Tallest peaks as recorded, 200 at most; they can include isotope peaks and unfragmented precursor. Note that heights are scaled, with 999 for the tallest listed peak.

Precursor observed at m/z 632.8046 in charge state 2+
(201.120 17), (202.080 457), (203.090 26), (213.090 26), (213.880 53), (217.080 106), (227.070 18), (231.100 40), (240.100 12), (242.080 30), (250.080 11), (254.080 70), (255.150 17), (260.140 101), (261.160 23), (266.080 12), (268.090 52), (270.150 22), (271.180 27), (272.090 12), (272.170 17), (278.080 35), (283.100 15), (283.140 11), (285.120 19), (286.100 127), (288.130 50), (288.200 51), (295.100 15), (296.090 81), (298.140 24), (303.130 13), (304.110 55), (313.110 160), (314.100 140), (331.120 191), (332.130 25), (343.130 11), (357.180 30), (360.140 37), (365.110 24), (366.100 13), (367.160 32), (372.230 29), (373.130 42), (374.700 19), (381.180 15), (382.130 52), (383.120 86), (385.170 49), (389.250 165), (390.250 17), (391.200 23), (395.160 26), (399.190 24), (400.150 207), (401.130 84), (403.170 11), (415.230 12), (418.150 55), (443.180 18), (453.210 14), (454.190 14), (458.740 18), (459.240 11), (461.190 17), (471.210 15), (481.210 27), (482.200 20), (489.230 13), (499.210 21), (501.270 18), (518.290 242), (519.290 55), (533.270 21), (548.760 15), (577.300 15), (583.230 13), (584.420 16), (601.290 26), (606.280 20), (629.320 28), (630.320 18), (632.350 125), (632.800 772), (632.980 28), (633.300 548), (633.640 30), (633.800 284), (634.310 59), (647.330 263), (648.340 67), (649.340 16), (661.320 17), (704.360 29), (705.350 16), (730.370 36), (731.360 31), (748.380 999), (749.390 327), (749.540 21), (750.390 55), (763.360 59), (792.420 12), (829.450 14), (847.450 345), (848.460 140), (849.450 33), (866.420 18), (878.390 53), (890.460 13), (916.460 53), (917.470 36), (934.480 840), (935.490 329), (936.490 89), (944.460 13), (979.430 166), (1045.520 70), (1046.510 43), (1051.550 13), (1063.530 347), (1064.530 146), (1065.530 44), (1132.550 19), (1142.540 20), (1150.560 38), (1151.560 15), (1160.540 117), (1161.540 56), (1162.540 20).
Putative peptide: NSESVTEETLR
How sure: 99%
Chemical formula: C50H85N15O23; Theoretical neutral mass: 1263.5943 Da; Error: +0.3 ppm; Share of listed intensity explained: 76%; Bond coverage: 9 of 10; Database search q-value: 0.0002; Protein match: Carbamoyl-phosphate synthase [ammonia], mitochondrial (Cps1, P07756); Protein positions: 895-905; Protein's organism: Rattus norvegicus; Specificity: one end was not made by the enzyme; Residues whose order the peaks leave open: L10-R11
Identified fragments: 748.380 (y6) | 934.480 (y8) | 632.800 (precursor^2+) | 633.300 (precursor^2+ 13C) | 202.080 (b2) | 1063.530 (y9) | 847.450 (y7) | 935.490 (y8 13C) | 749.390 (y6 13C) | 633.800 (precursor^2+ 13C2) | 647.330 (y5) | 518.290 (y4) | 400.150 (b4-H2O) | 331.120 (b3) | 389.250 (y3) | 313.110 (b3-H2O) | 1064.530 (y9 13C) | 314.100 (b3-NH3) | 848.460 (y7 13C) | 286.100 (internal SES-H2O) | 217.080 (internal SE) | 936.490 (y8 13C2) | 401.130 (b4-NH3) | 1045.520 (y9-H2O) | 418.150 (b4) | 519.290 (y4 13C) | 304.110 (internal SES) | 750.390 (y6 13C2) | 916.460 (y8-H2O) | 288.200 (y2) | 1065.530 (y9 13C2) | 1046.510 (y9-NH3) | 1150.560 (y10) | 360.140 (internal TEE) | 730.370 (y6-H2O) | 917.470 (y8-H2O 13C) | 731.360 (y6-NH3) | 372.230 (y3-NH3) | 629.320 (y5-H2O) | 271.180 (y2-NH3) | 499.210 (b5-H2O) | 1132.550 (y10-H2O) | 374.700 (y6^2+) | 501.270 (y4-NH3) | 458.740 (y8-H2O^2+) | 630.320 (y5-H2O 13C) | 390.250 (y3 13C) | 1151.560 (y10 13C) | 829.450 (y7-H2O) | 303.130 (a3) | 415.230 (y7-H2O^2+) | 459.240 (y8-H2O^2+ 13C)

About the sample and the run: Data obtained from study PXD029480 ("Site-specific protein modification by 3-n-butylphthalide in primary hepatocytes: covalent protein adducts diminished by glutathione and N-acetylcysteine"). Sampled organism(s): Rattus norvegicus. For digestion, trypsin was used. The experiment used Q Exactive HF-X as its mass spectrometer.